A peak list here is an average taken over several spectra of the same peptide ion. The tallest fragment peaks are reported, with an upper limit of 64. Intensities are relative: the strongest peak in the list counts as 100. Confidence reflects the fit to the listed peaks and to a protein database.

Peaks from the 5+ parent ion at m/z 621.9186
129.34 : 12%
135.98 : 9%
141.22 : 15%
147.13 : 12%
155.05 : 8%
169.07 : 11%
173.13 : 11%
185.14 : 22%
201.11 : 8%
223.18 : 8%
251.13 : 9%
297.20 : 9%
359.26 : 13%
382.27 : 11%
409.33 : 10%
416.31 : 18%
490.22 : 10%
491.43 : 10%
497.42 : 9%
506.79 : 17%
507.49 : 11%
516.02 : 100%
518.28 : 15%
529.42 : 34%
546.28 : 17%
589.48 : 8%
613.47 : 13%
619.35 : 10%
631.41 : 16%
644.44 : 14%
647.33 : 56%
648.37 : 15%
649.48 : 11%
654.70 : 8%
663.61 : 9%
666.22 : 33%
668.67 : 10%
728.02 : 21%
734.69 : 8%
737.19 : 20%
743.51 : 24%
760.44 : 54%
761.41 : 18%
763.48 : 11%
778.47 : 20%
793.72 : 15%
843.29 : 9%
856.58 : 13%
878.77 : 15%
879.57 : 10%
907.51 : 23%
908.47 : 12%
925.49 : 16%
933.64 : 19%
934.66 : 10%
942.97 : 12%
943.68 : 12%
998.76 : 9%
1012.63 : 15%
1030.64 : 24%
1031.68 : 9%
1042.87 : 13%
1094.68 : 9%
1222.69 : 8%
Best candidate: EGPDHELFPAQEAVLHIQTHIVDLGPDK
Confidence: near certain, 99%
Runners-up: -
Modified residues: none; Chemical formula: C139H213N37O44; Calculated mass: 3104.5567 Da; Matched intensity: 46%; Bond coverage: 18 of 27
Peaks accounted for:
647.33 → b6-H2O
760.44 → b7-H2O
529.42 → y5
743.51 → y7
907.51 → b8-H2O
778.47 → b7
737.19 → y13++
933.64 → b17-H2O++
761.41 → b7-H2O 13C
416.31 → y4
925.49 → b8
648.37 → b6-H2O 13C
878.77 → y16++
518.28 → b5-H2O
793.72 → y14++
644.44 → y6
1042.87 → y19++
856.58 → y8
359.26 → y3
147.13 → y1
908.47 → b8-H2O 13C
668.67 → y12++
1094.68 → y10
497.42 → y9++
843.29 → y15++
1222.69 → y11

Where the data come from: Organism(s): Zea mays. The fragments were produced by HCD. Expect fragment mass errors of up to 0.5 m/z.